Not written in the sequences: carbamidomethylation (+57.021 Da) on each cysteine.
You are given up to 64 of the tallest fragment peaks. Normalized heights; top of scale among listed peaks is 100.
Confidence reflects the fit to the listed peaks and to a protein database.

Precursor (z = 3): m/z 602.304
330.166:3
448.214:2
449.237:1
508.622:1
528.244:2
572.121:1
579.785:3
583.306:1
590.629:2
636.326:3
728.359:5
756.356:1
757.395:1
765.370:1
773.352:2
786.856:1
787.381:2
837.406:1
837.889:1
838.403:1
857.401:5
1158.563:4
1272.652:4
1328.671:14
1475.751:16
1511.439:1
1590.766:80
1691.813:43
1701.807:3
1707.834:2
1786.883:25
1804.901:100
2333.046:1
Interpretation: LTDFGLSK(hib)ESIDHEK (strong, 90%)
Calculated mass: 1803.8891 Da | Cleavages seen: 9 of 14 | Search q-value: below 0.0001 | Organism: Mus musculus
Peak assignments: 330.166 b3, 528.244 y4, 579.785 y9²⁺, 636.326 y10²⁺, 728.359 y6, 787.381 y13-NH3²⁺, 837.406 y14-H2O²⁺, 837.889 y14-NH3²⁺, 857.401 y7, 1158.563 y9, 1328.671 y11, 1475.751 y12, 1590.766 y13, 1691.813 y14, 1804.901 precursor

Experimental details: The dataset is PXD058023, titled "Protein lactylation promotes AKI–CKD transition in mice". Organism of origin: Mus musculus. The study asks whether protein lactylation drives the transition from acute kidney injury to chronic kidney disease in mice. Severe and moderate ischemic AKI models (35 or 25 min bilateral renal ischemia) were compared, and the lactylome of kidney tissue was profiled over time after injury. Sample conditions: material: kidney. The digest was prepared with trypsin. Data acquired on timsTOF Pro. Note that fragments of known charge are reported as if singly charged.